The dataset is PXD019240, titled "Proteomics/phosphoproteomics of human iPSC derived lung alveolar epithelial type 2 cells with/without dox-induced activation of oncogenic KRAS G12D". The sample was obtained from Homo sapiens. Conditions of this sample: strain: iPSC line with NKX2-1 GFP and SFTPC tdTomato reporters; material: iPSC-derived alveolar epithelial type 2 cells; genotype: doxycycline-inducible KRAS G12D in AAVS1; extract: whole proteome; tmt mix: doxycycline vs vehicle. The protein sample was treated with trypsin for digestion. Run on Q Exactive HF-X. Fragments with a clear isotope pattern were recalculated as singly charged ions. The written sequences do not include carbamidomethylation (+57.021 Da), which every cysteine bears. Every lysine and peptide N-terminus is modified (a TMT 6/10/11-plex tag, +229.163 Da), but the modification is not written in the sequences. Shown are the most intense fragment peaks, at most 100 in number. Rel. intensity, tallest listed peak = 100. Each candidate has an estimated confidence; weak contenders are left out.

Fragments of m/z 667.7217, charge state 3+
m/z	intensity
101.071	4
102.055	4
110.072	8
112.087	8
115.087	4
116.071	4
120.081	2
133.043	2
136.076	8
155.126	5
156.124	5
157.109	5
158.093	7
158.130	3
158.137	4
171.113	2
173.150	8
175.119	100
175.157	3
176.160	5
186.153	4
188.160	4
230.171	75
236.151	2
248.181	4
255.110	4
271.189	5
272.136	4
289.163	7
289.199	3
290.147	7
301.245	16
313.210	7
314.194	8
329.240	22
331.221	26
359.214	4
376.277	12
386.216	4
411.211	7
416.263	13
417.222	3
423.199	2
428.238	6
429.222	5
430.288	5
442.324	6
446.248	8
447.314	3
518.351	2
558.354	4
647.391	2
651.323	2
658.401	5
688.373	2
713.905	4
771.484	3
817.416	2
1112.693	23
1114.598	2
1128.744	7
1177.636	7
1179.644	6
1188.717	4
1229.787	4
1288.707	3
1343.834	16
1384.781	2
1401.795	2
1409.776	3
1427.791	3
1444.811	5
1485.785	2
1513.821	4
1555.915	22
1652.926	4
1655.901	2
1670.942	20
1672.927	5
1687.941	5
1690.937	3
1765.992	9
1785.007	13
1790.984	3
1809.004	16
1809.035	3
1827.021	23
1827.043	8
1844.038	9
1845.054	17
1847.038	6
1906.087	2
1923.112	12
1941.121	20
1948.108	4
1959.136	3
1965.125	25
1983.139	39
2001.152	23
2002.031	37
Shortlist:
1. VIDTIKTNPDDRR - firm
Calculated mass: 2000.1420 Da; Explained intensity: 48%; Bond coverage: 11 of 12; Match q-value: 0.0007; Measured neutral mass: 2000.143 Da
Labelled peaks: 112.09: imm(R-NH3) | 157.11: y1-H2O | 158.09: y1-NH3 | 175.12: y1 | 230.17: whole tag | 272.14: y4-H2O++ | 301.25: a1 | 313.21: y2-H2O | 314.19: y2-NH3 | 329.24: b1 | 331.22: y2 | 428.24: y3-H2O | 429.22: y3-NH3 | 442.32: b2 | 446.25: y3 | 658.40: b4 | 713.91: y10-H2O++ | 771.48: b5 | 1128.74: b6 | 1229.79: b7 | 1343.83: b8 | 1427.79: y10-NH3 | 1444.81: y10 | 1555.92: b10 | 1652.93: b11-H2O | 1655.90: y12-NH3 | 1670.94: b11 | 1672.93: y12 | 1809.04: b12-H2O | 1827.04: b12 | 2001.15: precursor